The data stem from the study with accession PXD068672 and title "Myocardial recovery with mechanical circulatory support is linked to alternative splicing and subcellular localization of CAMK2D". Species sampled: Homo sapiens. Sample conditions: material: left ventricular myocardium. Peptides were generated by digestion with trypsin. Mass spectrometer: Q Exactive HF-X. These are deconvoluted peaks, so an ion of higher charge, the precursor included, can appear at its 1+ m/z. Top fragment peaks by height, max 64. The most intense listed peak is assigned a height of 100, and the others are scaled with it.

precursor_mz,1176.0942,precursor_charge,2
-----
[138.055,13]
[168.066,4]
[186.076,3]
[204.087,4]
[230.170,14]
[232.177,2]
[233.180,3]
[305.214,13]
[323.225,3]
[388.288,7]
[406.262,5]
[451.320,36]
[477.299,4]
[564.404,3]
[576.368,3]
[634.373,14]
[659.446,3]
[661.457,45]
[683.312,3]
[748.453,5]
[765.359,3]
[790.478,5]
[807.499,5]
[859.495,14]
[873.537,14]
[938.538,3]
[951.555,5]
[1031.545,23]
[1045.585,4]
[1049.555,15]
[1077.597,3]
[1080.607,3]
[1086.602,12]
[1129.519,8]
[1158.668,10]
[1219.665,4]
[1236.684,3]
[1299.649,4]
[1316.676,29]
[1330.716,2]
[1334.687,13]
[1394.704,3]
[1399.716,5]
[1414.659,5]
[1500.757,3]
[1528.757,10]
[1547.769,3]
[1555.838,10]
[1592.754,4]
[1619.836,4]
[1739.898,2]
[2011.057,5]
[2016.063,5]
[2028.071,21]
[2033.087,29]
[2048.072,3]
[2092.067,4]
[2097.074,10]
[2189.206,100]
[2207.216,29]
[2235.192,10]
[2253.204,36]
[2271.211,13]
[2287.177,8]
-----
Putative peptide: (tmtpro)-TLDRS(ph)GDLGDM(ox)EPLK(tmtpro) (confident, 99%)
Modified residues: a TMTpro tag on the N-terminus, phosphorylation on S5, oxidation on M11 and a TMTpro tag on K15
Precursor mass error: +0.1 ppm
Share of listed intensity explained: 35%
Cleavages seen: 9 of 14
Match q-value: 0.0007
From protein: Catenin delta-1 (CTNND1, O60716)
Precursor neutral mass: 2350.174 Da
Order taken from the database: L2-D3, G6-D7, L8-D10, M11-E12
Fragment annotation: 661.457 is y(3), 451.320 is y(1), 1316.676 is b(10)-H3PO4, 1031.545 is b(7)-H3PO4, 859.495 is b(5)-H3PO4, 873.537 is y(5)-CH4SO, 634.373 is b(3), 305.214 is intact tag, 1158.668 is y(8)-CH4SO, 1129.519 is b(7), 790.478 is b(4), 1414.659 is b(10), 406.262 is b(1), 1619.836 is y(12)-H3PO4, 1045.585 is y(7)-CH4SO, 1592.754 is b(12)-H3PO4, 1394.704 is y(10), 564.404 is y(2), 1330.716 is y(10)-CH4SO